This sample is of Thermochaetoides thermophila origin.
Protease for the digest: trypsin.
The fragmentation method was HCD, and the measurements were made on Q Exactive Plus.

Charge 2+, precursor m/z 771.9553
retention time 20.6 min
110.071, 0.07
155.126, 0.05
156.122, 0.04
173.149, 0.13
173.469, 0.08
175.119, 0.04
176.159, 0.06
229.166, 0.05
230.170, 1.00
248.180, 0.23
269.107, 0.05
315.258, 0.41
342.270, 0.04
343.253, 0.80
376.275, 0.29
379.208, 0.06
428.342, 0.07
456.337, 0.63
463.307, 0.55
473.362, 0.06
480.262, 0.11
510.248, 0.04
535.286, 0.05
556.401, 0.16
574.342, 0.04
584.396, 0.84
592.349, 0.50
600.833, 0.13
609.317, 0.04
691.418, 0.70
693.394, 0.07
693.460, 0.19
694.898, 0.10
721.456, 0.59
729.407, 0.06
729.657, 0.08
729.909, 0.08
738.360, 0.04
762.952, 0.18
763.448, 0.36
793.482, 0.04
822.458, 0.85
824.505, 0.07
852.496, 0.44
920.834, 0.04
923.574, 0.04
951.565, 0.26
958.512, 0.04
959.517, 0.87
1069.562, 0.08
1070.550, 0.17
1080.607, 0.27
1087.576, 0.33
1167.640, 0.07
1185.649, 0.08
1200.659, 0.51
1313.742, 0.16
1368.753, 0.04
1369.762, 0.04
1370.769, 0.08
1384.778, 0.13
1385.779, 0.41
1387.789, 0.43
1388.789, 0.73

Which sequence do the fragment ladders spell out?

The neutral mass of the precursor (m/z 771.9553, 2+) is 1541.896 Da.

Here is the y series, read from the C-terminus and starting from water plus a proton (19.018):
y1 376.275: +357.257 = K(+229.16)
y2 463.307: +87.032 = S
y3 592.349: +129.042 = E
y4 691.418: +99.069 = V
y5 822.458: +131.040 = M
y6 959.517: +137.059 = H
y7 1087.576: +128.059 = Q
y8 1200.659: +113.083 = L/I
Last y -> MH+ (whole peptide): 342.24 = L/I with the terminal +229.16

Start at 1.007 (a proton) and follow the b series from the N-terminus:
b1 343.253: +342.246 = L/I with the terminal +229.16
b2 456.337: +113.084 = L/I
b3 584.396: +128.059 = Q
b4 721.456: +137.060 = H
b5 852.496: +131.040 = M
b6 951.565: +99.069 = V
b7 1080.607: +129.042 = E
b8 1167.640: +87.033 = S
How far from the last b ion to MH+ minus water? 357.25 = K(+229.16)

The matched peptide is (+229.16)-ILQHMVESK(+229.16), calculated mass 1541.901 Da. Caveat: nothing in these steps tells L from I.

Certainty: almost certain
Peak labels: imm. H = 110.071; cleaved tag = 230.170; int HM = 269.107; a1 = 315.258; b1 = 343.253; y1 = 376.275; int LQH = 379.208; a2 = 428.342; b2 = 456.337; y2 = 463.307; y6^2 = 480.262; int LQHM = 510.248; y7-H2O^2 = 535.286; a3 = 556.401; y3-H2O = 574.342; b3 = 584.396; y3 = 592.349; y8^2 = 600.833; y4 = 691.418; a4 = 693.460; b4 = 721.456; precursor-H2O^2 = 762.952; precursor-NH3^2 = 763.448; y5 = 822.458; a5 = 824.505; b5 = 852.496; a6 = 923.574; b6 = 951.565; y6 = 959.517; y7-H2O = 1069.562; y7-NH3 = 1070.550; b7 = 1080.607; y7 = 1087.576; b8 = 1167.640; y8 = 1200.659